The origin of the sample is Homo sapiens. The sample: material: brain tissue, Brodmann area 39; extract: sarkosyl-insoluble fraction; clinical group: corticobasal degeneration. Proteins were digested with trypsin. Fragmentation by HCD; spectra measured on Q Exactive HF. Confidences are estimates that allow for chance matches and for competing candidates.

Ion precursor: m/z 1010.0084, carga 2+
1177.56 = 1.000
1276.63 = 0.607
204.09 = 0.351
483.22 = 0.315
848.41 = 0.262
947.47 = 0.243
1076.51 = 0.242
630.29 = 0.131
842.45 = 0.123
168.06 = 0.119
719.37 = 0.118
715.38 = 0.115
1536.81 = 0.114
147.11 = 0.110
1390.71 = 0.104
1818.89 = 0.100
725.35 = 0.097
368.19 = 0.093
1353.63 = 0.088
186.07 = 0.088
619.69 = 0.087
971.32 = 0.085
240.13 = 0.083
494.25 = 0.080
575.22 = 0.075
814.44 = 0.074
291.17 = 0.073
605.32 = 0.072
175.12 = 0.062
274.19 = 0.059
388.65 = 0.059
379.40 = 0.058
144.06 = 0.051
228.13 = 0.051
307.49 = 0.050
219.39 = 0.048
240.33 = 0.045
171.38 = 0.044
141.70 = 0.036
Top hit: [Gln->pyro-Glu]-QKGADFLVTEVENGGSLGSK
Match confidence: 99%
Mods: cyclisation to pyroglutamate on the N-terminus; Chemical formula: C87H139N23O32; Calculated monoisotopic mass: 2017.9956 Da; Precursor mass error: +3.3 ppm; Matched intensity: 67%; Bond coverage: 13 of 19; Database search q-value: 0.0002; Protein: Pyruvate kinase PKM (PKM, P14618); Organism: Homo sapiens; Observed mass: 2018.002 Da; Residues the ladder does not order: Q1-K2, G3-A4, G14-L17, G18-S19
Peak labels: 147.11 [y1]; 291.17 [y3]; 605.32 [y7]; 719.37 [y8]; 848.41 [y9]; 947.47 [y10]; 1076.51 [y11]; 1177.56 [y12]; 1276.63 [y13]; 1536.81 [y15]; 240.13 [b2]; 368.19 [b4]; 483.22 [b5]; 630.29 [b6]; 842.45 [b8]; 725.35 [b7-H2O]; 814.44 [a8]